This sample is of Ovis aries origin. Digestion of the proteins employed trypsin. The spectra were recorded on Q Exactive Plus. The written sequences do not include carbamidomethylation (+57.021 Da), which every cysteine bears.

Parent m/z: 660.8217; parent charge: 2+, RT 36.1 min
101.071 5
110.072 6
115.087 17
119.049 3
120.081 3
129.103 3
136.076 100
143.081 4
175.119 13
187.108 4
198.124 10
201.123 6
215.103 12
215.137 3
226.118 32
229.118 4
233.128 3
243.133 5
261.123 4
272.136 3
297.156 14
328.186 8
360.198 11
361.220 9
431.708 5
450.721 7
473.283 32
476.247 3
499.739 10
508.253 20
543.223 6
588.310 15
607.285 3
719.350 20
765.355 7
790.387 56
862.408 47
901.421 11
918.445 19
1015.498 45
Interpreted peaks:
| m/z | ion |
|---|---|
| 136.076 | immonium Y |
| 790.387 | y7 |
| 1015.498 | y9 |
| 473.283 | y4 |
| 226.118 | int. PQ |
| 719.350 | y6 |
| 508.253 | y9 2+ |
| 918.445 | y8 |
| 115.087 | a2 |
| 588.310 | y5 |
| 297.156 | int. PQA |
| 175.119 | y1 |
| 901.421 | y8-NH3 |
| 360.198 | y3 |
| 499.739 | y9-NH3 2+ |
| 198.124 | int. PQ-CO |
| 450.721 | y8-H2O 2+ |
| 201.123 | int. DI-CO |
| 543.223 | int. PQAMD |
| 101.071 | immonium Q |
| 261.123 | int. YP |
| 143.081 | b2 |
| 229.118 | int. DI |
| 233.128 | int. YP-CO |
| 272.136 | y2-NH3 |
Shortlist:
#1 AAYPQAMDIANR, very high, 99%
Modified residues: none | Precursor mass error: -0.3 ppm | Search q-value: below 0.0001 | Residues whose order the peaks leave open: A10-N11